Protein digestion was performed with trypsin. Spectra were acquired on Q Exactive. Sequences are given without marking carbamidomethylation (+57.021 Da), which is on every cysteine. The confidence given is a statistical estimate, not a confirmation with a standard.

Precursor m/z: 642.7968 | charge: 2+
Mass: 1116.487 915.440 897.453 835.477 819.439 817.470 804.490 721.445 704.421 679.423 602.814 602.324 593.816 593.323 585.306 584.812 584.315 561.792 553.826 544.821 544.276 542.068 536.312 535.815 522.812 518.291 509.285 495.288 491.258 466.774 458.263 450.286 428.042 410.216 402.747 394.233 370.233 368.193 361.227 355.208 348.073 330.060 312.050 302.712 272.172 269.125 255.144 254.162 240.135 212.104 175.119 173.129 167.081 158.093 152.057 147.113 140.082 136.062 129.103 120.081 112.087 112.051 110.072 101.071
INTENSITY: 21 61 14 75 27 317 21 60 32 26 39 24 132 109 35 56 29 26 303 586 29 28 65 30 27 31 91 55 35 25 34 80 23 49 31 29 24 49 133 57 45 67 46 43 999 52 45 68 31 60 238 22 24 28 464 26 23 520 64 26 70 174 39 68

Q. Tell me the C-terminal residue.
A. Arginine (R).

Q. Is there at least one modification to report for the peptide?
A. Yes. Present: phosphorylation on T4 and phosphorylation on T8.

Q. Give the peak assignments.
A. 272.172 (y2), 175.119 (y1), 361.227 (y6-H3PO4^2), 593.816 (precursor-H3PO4^2), 112.087 (imm(R-NH3)), 254.162 (y2-H2O), 101.071 (imm(Q)), 129.103 (a2), 915.440 (b8-H3PO4), 721.445 (y6-H3PO4), 355.208 (y3-H3PO4), 368.193 (b4-H3PO4), 410.216 (y6^2), 255.144 (y2-NH3), 544.276 (y9-H3PO4^2), 158.093 (y1-NH3), 819.439 (y6)

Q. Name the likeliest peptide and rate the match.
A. VGQT[Phospho]PLRT[Phospho]PR, probability 0.99

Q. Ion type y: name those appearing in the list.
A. y1, y2 and y6.

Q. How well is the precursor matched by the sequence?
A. Error in ppm: +0.2 (calculated m/z 642.7967).